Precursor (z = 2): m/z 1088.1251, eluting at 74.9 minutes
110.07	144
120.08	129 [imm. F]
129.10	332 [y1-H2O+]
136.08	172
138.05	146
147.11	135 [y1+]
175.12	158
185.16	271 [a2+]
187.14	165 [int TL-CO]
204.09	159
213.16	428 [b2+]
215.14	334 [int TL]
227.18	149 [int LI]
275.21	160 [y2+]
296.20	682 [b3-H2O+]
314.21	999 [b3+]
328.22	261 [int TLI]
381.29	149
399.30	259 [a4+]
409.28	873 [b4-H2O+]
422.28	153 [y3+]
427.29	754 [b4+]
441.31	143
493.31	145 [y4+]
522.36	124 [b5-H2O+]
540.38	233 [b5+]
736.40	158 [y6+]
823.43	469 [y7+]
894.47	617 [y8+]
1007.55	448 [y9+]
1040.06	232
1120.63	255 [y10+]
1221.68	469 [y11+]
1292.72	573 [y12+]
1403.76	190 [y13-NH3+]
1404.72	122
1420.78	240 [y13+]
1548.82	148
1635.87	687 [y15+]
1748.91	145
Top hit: LVTLISQQATLLASNEAFKK (prob. 99%)
Elemental formula: C98H167N25O30; Error: +2.1 ppm; Share of listed intensity explained: 86%; Cleavages seen: 16 of 19; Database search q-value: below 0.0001; Taxon: Homo sapiens; Precursor neutral mass: 2174.236 Da

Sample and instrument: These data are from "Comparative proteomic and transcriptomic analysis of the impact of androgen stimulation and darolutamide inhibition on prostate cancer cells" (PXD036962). The sample derives from Homo sapiens. enzyme=trypsin. Recorded with HCD fragmentation (instrument: Q Exactive Plus).